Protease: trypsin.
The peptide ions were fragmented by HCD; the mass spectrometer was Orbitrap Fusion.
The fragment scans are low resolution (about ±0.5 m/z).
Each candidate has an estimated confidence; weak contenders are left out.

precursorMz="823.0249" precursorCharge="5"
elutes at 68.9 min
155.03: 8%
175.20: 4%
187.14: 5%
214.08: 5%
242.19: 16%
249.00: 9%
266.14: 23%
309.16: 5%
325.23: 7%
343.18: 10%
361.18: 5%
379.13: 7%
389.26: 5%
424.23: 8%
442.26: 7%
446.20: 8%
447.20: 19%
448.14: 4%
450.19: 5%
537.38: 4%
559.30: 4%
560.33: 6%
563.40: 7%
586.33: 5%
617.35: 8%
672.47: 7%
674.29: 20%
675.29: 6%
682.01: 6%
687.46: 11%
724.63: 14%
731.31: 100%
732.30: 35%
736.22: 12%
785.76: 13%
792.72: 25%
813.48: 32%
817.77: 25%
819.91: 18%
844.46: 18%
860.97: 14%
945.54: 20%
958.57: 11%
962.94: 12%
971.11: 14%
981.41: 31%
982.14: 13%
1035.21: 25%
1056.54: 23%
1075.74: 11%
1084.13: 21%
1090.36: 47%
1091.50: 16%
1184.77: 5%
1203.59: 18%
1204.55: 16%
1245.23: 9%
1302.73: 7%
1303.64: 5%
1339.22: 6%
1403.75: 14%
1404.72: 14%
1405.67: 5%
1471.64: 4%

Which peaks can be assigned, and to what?
y1 +R = 175.20 | y4 +GQS = 447.20 | y5 +I = 560.33 | y6 +G = 617.35 | y6^2 = 309.16 | y7 +G = 674.29 | y8 +G = 731.31 | y9 +I = 844.46 | y10 +T = 945.54 | y11^2 +Q = 537.38 | y19^2 = 971.11 | y20^2 +Q = 1035.21 | y21^3 +H = 736.22 | y34^3 = 1245.23 | b2 +HQ = 266.14 | b3 +L = 379.13 | b4 +A = 450.19 | b5 +L = 563.40 | b18^3 = 724.63 | b20^3 +AL = 785.76 | b25^3 = 981.41 | b28^3 +PQT = 1090.36 | b2-NH3 = 249.00 | y11-NH3 or b27^3 = 1056.54 | y4 13C = 448.14 | y8 13C = 732.30

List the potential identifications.
* HQLALTGDEDRLQLEWHQALLRGEMPQTIGGGIGQSR, confident

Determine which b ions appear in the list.
b2, b3, b4, b5, b18, b20, b25 and b28.

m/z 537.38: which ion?
The m/z 537.38 peak is y11^2, meaning the last 11 residues (QTIGGGIGQSR), charge 2+.

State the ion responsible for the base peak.
The signal at m/z 731.31 is annotated y8: the last 8 residues (GGGIGQSR), charge 1+.

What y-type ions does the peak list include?
y1, y4, y5, y6, y7, y8, y9, y10, y11, y19, y20, y21 and y34.